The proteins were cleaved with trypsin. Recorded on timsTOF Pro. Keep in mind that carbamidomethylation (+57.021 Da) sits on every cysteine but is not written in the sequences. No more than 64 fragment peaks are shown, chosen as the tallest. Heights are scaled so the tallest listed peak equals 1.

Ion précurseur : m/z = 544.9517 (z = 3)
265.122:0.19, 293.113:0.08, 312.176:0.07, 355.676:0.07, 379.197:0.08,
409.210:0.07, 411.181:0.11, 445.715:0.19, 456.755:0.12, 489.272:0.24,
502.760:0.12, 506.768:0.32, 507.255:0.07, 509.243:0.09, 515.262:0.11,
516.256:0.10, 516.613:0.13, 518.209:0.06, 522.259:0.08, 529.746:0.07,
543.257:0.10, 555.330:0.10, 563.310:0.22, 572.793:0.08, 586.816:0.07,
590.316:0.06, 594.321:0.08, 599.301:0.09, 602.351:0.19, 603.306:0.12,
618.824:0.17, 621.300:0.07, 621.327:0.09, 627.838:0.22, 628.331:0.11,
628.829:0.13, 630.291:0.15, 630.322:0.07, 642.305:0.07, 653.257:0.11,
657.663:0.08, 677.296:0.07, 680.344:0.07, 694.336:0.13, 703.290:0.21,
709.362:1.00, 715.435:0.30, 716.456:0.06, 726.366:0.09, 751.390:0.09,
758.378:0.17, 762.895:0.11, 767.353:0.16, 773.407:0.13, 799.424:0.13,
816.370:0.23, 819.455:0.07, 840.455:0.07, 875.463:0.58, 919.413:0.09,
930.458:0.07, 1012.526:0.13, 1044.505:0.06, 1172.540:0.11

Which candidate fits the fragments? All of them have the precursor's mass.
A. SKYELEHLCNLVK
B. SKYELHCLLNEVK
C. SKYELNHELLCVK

Chosen: B (SKYELHCLLNEVK).

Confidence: firm
Ion assignments: {"489.272": "y4", "602.351": "y5", "715.435": "y6", "875.463": "y7", "1012.526": "y8", "506.768": "y8++", "563.310": "y9++", "627.838": "y10++", "709.362": "y11++", "773.407": "y12++", "379.197": "b3", "621.327": "b5", "758.378": "b6", "516.256": "b8++", "572.793": "b9++", "694.336": "b11++", "618.824": "y10-H2O++", "603.306": "b5-H2O", "507.255": "b8-H2O++", "621.300": "b10-NH3++", "293.113": "internal-YE", "411.181": "internal-LHC", "543.257": "internal-YELH"}